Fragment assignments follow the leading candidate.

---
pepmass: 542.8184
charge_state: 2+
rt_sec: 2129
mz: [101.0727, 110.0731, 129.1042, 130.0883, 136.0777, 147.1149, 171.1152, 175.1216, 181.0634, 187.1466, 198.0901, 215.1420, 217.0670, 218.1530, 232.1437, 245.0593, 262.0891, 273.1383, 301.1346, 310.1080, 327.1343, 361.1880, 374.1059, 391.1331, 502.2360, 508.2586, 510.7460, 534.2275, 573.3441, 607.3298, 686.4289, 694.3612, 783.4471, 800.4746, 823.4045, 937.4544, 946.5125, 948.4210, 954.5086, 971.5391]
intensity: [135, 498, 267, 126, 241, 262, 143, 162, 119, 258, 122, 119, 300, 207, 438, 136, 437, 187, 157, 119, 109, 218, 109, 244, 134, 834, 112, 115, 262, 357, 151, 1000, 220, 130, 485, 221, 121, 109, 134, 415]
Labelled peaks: [(101.0727, "Q immonium"), (129.1042, "y(1)-H2O+"), (130.0883, "y(1)-NH3+"), (147.1149, "y(1)+"), (171.1152, "b(2)+"), (218.1530, "y(2)+"), (573.3441, "y(5)+"), (686.4289, "y(6)+"), (783.4471, "y(7)-NH3+"), (800.4746, "y(7)+"), (954.5086, "y(9)-NH3+"), (971.5391, "y(9)+")]
Top hit: IGNNLNQIAK
Confidence in the match: 99%
Modifications: none
Formula: C46H81N15O15
Mass error: +17.1 ppm
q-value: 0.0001
Source protein: Bacterial mobilisation protein (MobC) (BN424_pb0004, A0A1Z5AXF1)
Location: 75-84
Measured neutral mass: 1083.622 Da
Residues the ladder does not order: N6-I8
Probably mixed in: M(ox)NESVFEGR, charge 2, m/z 542.75; its peaks: y(1)+ 175.1216, y(2)+ 232.1437, b(2)+ 262.0891, y(3)+ 361.1880, b(3)+ 391.1331, y(4)+ 508.2586, y(5)+ 607.3298, y(6)+ 694.3612, y(7)+ 823.4045, y(8)+ 937.4544

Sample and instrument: The sample: material: bacterial cells; medium: meat simulation medium; time: exponential growth phase. Proteolysis: trypsin. Mass spectrometer: Q Exactive HF-X. Fragmentation method: HCD.